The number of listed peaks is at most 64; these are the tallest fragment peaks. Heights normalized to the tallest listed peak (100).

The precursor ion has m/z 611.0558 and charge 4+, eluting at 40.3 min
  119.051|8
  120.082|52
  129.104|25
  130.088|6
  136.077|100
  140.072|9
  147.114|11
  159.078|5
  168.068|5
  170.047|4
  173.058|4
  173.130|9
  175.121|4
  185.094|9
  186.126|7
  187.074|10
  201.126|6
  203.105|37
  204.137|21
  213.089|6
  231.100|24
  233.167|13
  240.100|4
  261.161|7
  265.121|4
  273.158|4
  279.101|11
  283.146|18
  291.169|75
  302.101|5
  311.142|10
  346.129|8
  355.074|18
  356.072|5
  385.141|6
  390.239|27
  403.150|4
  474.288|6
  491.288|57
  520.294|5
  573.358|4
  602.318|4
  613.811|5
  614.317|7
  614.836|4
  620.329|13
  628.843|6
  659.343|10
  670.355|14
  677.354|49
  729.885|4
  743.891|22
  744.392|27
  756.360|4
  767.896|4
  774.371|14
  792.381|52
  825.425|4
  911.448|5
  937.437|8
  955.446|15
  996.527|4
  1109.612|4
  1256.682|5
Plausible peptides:
1. TEDGKKEKYFLFYDGETVSGK (very high)
Molecular formula: C111H165N25O37 | Theoretical neutral mass: 2440.1798 Da | Precursor error: +5.8 ppm | Share of listed intensity explained: 87% | Bond coverage: 15 of 20 | Neutral mass: 2440.194 Da | Order not shown by the fragments: T1-E2, E7-F10
Matched peaks: {"immonium F": 120.082, "y1-H2O": 129.104, "y1-NH3": 130.088, "immonium Y": 136.077, "y1": 147.114, "int. GE-CO": 159.078, "int. DG": 173.058, "int. TV-CO": 173.130, "y2-H2O": 186.126, "int. GE": 187.074, "int. TV": 201.126, "a2": 203.105, "y2": 204.137, "b2-H2O": 213.089, "b2": 231.100, "int. FL-CO": 233.167, "int. FL": 261.161, "y3-H2O": 273.158, "int. YD": 279.101, "int. YF-CO": 283.146, "y3": 291.169, "int. EDG": 302.101, "int. YF": 311.142, "b3": 346.129, "b4-H2O": 385.141, "y4": 390.239, "b4": 403.150, "y5": 491.288, "y6-H2O": 602.318, "b10(2+)": 613.811, "b10(2+) isotope": 614.317, "y6": 620.329, "b6": 659.343, "b11(2+)": 670.355, "y7": 677.354, "b12(2+)": 743.891, "b12(2+) isotope": 744.392, "y8-H2O": 774.371, "y8": 792.381, "b13(2+)": 825.425, "b15(2+)": 911.448, "y9-H2O": 937.437, "y9": 955.446}

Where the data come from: The sample was obtained from Homo sapiens. enzyme=trypsin. Precursors were fragmented using HCD.